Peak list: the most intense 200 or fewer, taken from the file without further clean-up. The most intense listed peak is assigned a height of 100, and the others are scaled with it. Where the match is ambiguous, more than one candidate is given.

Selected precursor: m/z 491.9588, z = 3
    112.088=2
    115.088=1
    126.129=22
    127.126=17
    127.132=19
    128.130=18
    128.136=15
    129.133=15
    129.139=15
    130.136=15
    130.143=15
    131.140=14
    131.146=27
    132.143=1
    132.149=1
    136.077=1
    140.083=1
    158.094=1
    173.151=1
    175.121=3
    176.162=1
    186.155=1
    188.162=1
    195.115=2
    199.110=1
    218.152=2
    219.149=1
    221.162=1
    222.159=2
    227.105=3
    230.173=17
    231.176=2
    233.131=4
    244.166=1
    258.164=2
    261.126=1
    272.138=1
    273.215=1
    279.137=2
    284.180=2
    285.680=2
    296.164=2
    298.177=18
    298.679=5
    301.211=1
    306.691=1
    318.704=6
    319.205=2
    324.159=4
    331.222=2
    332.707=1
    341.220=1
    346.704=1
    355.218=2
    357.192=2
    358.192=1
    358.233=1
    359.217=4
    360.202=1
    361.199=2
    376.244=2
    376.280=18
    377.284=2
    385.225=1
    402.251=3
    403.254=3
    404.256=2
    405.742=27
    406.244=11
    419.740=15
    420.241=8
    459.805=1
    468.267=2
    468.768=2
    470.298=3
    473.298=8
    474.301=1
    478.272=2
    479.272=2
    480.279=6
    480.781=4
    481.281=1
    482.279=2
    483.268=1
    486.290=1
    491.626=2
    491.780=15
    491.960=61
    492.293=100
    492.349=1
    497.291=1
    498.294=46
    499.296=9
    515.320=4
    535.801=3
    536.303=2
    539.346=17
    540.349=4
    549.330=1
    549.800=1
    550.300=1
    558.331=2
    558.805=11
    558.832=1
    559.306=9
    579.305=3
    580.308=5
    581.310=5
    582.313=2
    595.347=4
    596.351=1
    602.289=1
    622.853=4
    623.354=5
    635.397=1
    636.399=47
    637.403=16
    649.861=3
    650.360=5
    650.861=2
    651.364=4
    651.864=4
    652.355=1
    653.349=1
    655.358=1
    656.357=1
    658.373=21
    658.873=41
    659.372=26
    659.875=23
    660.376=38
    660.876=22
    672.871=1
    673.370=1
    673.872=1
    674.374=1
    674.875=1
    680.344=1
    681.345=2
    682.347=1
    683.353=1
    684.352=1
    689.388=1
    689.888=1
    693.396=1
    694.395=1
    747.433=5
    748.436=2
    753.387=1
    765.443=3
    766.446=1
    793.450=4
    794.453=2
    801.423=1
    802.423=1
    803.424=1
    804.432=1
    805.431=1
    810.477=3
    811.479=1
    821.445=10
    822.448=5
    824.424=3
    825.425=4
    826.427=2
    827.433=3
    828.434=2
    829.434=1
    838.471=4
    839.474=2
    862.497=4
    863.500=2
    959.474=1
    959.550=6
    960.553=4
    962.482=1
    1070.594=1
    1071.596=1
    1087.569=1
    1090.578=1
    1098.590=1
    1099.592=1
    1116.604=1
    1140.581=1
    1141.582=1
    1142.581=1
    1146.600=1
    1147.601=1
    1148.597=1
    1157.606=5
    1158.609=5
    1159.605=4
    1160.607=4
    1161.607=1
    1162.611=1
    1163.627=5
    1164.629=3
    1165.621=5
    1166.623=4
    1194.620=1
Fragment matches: 492.29 is precursor^3 M+1; 491.96 is precursor^3; 636.40 is y3; 498.29 is b2-NH3; 131.15 is reporter ion; 126.13 is reporter ion; 127.13 is reporter ion; 128.13 is reporter ion; 298.18 is b3-NH3^2; 376.28 is y1; 230.17 is whole tag; 127.13 is reporter ion; 539.35 is y2; 637.40 is y3 M+1; 419.74 is b5^2; 129.14 is reporter ion; 130.14 is reporter ion; 129.13 is reporter ion; 130.14 is reporter ion; 128.14 is reporter ion; 131.14 is reporter ion; 821.45 is b5-NH3; 499.30 is b2-NH3 M+1; 420.24 is b5^2 M+1; 959.55 is y6; 318.70 is y3^2; 480.28 is y6^2; 747.43 is y4-H2O; 298.68 is b3-NH3^2 M+1; 822.45 is b5-NH3 M+1; 960.55 is y6 M+1; 359.22 is b1; 595.35 is b3-NH3; 540.35 is y2 M+1; 480.78 is y6^2 M+1; 862.50 is y5; 838.47 is b5; 515.32 is b2; 324.16 is int(PPE); 233.13 is int(PY-CO); 810.48 is a5; 227.11 is int(PE); 765.44 is y4; 377.28 is y1 M+1; 468.27 is b6^2; 319.21 is y3^2 M+1; 355.22 is b4^2; 863.50 is y5 M+1; 258.16 is b2^2; 195.12 is int(PP); 748.44 is y4-H2O M+1; 839.47 is b5 M+1; 331.22 is a1; 468.77 is b6^2 M+1; 558.33 is y7^2; 231.18 is whole tag M+1; 112.09 is immonium R-NH3; 549.80 is b7^2; 1070.59 is a7; 199.11 is int(PE-CO); 481.28 is y6^2 M+2; 766.45 is y4 M+1; 346.70 is b4-NH3^2; 811.48 is a5 M+1; 1071.60 is a7 M+1; 596.35 is b3-NH3 M+1; 136.08 is immonium Y; 558.83 is y7^2 M+1; 306.69 is b3^2; 549.33 is y7-H2O^2; 132.14 is reporter ion M+1; 1099.59 is b7 M+1; 1098.59 is b7; 261.13 is int(PY); 550.30 is b7^2 M+1; 132.15 is reporter ion M+1
Proposed sequence: [TMT6plex]-ERPPEPYK[TMT6plex]
Confidence in the match: 99%
PTMs: a TMT 6/10/11-plex tag on the N-terminus and a TMT 6/10/11-plex tag on K8
Elemental formula: C62[13C]8H110N14[15N]2O18
Calculated mass: 1472.8393 Da
Explained intensity: 61%
Bonds covered: 7 of 7
Source protein: Large ribosomal subunit protein uL6 (rplF, B8G1Y1)
Protein positions: 151-158
Organism: Desulfitobacterium hafniense

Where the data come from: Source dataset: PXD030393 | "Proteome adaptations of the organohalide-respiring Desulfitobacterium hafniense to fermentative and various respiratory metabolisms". Derived from Desulfitobacterium hafniense DCB-2. Recorded for this sample: strain: DCB-2; material: cells; extract: OFF-Gel peptide fraction; fraction: 06. The protein sample was treated with trypsin for digestion. The fragmentation method was HCD, and the measurements were made on Orbitrap Fusion Lumos.